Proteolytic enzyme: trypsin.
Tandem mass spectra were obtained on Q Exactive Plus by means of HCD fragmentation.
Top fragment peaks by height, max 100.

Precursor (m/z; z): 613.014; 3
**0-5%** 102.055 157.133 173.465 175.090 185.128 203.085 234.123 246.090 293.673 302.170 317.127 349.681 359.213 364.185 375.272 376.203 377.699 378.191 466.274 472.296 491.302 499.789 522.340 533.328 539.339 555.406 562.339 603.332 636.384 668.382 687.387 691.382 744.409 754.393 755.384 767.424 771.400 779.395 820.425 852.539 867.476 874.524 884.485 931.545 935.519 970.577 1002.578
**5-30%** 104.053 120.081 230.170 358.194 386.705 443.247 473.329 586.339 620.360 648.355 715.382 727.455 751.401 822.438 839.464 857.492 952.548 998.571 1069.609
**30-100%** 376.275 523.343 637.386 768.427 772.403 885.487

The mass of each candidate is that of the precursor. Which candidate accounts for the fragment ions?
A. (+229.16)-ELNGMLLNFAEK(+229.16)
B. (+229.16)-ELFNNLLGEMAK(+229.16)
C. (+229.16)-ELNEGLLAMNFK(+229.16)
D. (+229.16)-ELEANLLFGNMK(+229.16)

Which one? C, (+229.16)-ELNEGLLAMNFK(+229.16). b and y ions that find a matching peak: 4 for A, 3 for B, 14 for C and 3 for D.

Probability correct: 99%
Fragment matches: 885.487 [b6] | 772.403 [b5] | 637.386 [y3] | 376.275 [y1] | 768.427 [y4] | 523.343 [y2] | 839.464 [y5] | 857.492 [a6] | 998.571 [b7] | 620.360 [y3-NH3] | 586.339 [b3] | 230.170 [whole tag] | 1069.609 [b8] | 751.401 [y4-NH3] | 715.382 [b4] | 822.438 [y5-NH3] | 104.053 [Imm-M] | 120.081 [Imm-F] | 952.548 [y6] | 472.296 [b2] | 175.090 [int. AM-CO] | 246.090 [int. MN] | 359.213 [b1] | 203.085 [int. AM] | 867.476 [b6-H2O] | 185.128 [int. LA] | 754.393 [b5-H2O] | 102.055 [Imm-E] | 157.133 [int. LA-CO] | 970.577 [a7] | 935.519 [y6-NH3] | 755.384 [b5-NH3] | 317.127 [int. AMN] | 687.387 [a4] | 376.203 [y4-NH3++] | 744.409 [a5]